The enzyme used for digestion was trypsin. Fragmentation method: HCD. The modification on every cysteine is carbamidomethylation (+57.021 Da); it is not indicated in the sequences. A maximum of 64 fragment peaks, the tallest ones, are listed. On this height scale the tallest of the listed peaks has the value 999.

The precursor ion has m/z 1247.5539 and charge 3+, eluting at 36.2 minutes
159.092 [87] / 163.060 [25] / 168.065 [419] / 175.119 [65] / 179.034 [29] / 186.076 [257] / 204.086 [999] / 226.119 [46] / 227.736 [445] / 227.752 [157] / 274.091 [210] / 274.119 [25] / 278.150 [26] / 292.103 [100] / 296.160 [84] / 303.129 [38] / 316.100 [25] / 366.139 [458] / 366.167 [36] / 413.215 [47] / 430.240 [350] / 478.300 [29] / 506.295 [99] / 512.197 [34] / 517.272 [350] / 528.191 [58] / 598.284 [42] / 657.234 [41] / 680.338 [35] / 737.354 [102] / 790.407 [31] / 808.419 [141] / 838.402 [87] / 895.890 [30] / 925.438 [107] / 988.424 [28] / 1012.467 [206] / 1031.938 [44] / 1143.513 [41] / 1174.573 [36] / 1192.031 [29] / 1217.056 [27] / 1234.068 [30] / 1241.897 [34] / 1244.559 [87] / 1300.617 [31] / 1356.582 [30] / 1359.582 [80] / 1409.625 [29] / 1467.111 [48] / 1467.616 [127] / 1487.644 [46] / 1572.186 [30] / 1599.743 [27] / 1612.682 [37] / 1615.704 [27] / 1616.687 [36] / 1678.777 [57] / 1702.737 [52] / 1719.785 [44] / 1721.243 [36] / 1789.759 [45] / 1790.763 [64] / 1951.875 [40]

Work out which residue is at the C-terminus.
Arginine, R.

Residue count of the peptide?
Its length is 35 residues.

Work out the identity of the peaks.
{"immonium W": 159.092, "y1+": 175.119, "internal PPT-H2O": 278.150, "internal PPT": 296.160, "b3+": 303.129, "y4-NH3+": 413.215, "y4+": 430.240, "internal PPTPL": 506.295, "y5+": 517.272, "b6+": 598.284, "y6+": 680.338, "y7+": 737.354, "b8-H2O+": 790.407, "b8+": 808.419, "y8+": 838.402, "y9+": 925.438, "y18++": 988.424, "y10+": 1012.467, "y19++": 1031.938, "y11+": 1143.513, "y12+": 1244.559, "y13+": 1359.582, "y27++": 1467.111, "y27++ M+1": 1467.616, "y14+": 1487.644, "y29++": 1572.186, "y15+": 1615.704, "b16+": 1678.777, "y16+": 1702.737, "y32++": 1719.785, "y17+": 1789.759, "y17+ M+1": 1790.763, "b18+": 1951.875}

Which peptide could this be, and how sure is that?
SSQPPTPLPQAQEDAMSWSSQQDTMSSTGYSPGTR [confident, 99%]

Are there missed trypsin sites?
None.

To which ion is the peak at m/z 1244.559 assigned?
Ion y12+ is the peak at m/z 1244.559: the last 12 residues (TMSSTGYSPGTR), charge 1+.